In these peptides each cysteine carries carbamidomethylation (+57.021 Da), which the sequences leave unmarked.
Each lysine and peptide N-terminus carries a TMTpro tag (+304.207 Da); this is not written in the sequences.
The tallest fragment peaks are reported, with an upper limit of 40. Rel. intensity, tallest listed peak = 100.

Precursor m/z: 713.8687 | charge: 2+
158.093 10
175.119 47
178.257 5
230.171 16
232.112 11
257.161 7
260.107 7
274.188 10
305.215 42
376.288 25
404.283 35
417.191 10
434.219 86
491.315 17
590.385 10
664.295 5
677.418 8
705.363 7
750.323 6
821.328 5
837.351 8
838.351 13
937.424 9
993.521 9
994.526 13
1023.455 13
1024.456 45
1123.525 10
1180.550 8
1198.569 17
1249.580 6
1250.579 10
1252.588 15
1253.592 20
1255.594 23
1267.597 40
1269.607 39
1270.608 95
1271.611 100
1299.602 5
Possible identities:
* VSVSSGGDCVR [very strong, 99%]
Calculated monoisotopic mass: 1425.7207 Da | Backbone bonds with an ion: 7 of 10 | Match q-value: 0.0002 | Protein's organism: Mus musculus
Explained peaks: 434.22 -> y3; 175.12 -> y1; 305.22 -> cleaved tag; 404.28 -> b1; 376.29 -> a1; 491.32 -> b2; 1023.46 -> y10; 274.19 -> y2; 590.39 -> b3; 417.19 -> y3-NH3; 158.09 -> y1-NH3; 993.52 -> b8; 837.35 -> y8; 677.42 -> b4; 257.16 -> y2-NH3; 750.32 -> y7

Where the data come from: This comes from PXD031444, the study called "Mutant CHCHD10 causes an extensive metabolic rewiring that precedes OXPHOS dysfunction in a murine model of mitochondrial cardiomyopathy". The sample material stems from Mus musculus. Cleavage enzyme: trypsin. Peptides were fragmented with HCD and the spectra were recorded on Orbitrap Fusion Lumos.